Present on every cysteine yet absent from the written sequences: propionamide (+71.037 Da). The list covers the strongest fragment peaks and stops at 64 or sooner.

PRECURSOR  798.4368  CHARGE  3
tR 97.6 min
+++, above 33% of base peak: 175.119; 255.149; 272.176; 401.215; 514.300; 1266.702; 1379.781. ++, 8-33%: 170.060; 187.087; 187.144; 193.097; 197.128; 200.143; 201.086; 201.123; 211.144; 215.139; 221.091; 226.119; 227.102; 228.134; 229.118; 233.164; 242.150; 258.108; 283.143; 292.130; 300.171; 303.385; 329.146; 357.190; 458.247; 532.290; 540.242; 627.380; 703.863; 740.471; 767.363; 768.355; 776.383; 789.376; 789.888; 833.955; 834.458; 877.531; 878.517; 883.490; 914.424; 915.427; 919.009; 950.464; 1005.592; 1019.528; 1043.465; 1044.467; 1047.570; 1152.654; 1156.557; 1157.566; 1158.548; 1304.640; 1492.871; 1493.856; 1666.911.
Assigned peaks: 272.176 -> a2, 1266.702 -> y10, 1379.781 -> y11, 401.215 -> y3, 175.119 -> y1, 514.300 -> y4, 1666.911 -> y13, 877.531 -> y7, 834.458 -> y13++ 13C, 1152.654 -> y9, 833.955 -> y13++, 1047.570 -> y18++, 1492.871 -> y12, 1005.592 -> y8, 627.380 -> y5, 740.471 -> y6, 329.146 -> int(GAEA), 300.171 -> b2, 883.490 -> y14++, 357.190 -> b3, 258.108 -> int(GAE), 242.150 -> int(LGA), 211.144 -> int(LP), 201.086 -> int(AE), 227.102 -> int(PE), 228.134 -> int(IN), 458.247 -> int(AVCI), 919.009 -> y15++
Putative peptide: WLGAEAVCIINFQHLILPER
Conf.: very high
Modifications: only the fixed ones | Formula: C111H173N29O28S | Calculated mass: 2392.2726 Da | Precursor error: +6.7 ppm | Intensity explained: 57% | Bonds covered: 16 of 19 | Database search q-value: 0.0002 | Neutral mass: 2392.289 Da

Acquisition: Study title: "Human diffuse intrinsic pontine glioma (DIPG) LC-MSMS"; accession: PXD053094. The sample was taken from Homo sapiens. The sample: material: anti-Flag immunoprecipitate from whole-cell lysate; extract: Flag affinity pull-down, SDS-PAGE gel bands. The digest was prepared with trypsin. MS instrument: Q Exactive HF | fragmentation: HCD.